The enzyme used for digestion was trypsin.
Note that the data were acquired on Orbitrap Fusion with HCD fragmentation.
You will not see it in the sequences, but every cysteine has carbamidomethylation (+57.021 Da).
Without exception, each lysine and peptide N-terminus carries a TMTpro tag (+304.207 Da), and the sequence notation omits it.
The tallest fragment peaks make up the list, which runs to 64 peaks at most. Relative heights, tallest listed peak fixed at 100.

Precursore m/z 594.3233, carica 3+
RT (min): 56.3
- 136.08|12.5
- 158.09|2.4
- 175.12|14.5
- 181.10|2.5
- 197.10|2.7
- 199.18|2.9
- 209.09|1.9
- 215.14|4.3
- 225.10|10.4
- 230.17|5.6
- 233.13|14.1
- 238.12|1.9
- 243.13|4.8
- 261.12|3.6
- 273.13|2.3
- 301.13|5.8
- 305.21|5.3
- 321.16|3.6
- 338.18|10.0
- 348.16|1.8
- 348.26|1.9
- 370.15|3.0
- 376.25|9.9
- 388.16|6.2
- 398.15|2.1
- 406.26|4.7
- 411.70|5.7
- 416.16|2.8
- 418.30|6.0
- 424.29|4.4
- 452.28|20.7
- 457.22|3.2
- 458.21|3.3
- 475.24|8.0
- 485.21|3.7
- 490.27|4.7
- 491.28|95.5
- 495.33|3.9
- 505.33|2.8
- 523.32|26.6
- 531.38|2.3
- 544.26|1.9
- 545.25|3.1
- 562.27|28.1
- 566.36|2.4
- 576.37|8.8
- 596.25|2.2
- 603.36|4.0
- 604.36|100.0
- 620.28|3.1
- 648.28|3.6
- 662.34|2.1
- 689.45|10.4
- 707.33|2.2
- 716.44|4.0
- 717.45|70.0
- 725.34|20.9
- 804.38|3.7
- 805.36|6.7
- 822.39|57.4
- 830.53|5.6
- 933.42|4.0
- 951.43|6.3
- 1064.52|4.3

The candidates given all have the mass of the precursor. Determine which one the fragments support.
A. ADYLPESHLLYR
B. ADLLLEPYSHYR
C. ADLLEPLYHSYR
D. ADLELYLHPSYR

Chosen: B (ADLLLEPYSHYR).

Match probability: 99%
Annotated peaks: 136.08 -> immonium Y | 158.09 -> y1-NH3 | 175.12 -> y1 | 197.10 -> internal-SH-CO | 215.14 -> internal-LE-CO | 225.10 -> internal-SH | 233.13 -> internal-PY-CO | 238.12 -> y3^2+ | 243.13 -> internal-LE | 261.12 -> internal-PY | 273.13 -> internal-HY-CO | 301.13 -> internal-HY | 305.21 -> whole tag | 321.16 -> y2-NH3 | 338.18 -> y2 | 348.16 -> internal-PYS | 348.26 -> a1 | 370.15 -> internal-YSH-H2O | 376.25 -> b1 | 388.16 -> internal-YSH | 411.70 -> y6^2+ | 458.21 -> y3-NH3 | 475.24 -> y3 | 485.21 -> internal-PYSH | 491.28 -> b2 | 544.26 -> y4-H2O | 545.25 -> y4-NH3 | 562.27 -> y4 | 576.37 -> a3 | 604.36 -> b3 | 648.28 -> internal-PYSHY | 689.45 -> a4 | 707.33 -> y5-H2O | 717.45 -> b4 | 725.34 -> y5 | 804.38 -> y6-H2O | 805.36 -> y6-NH3 | 822.39 -> y6 | 830.53 -> b5 | 933.42 -> y7-H2O | 951.43 -> y7 | 1064.52 -> y8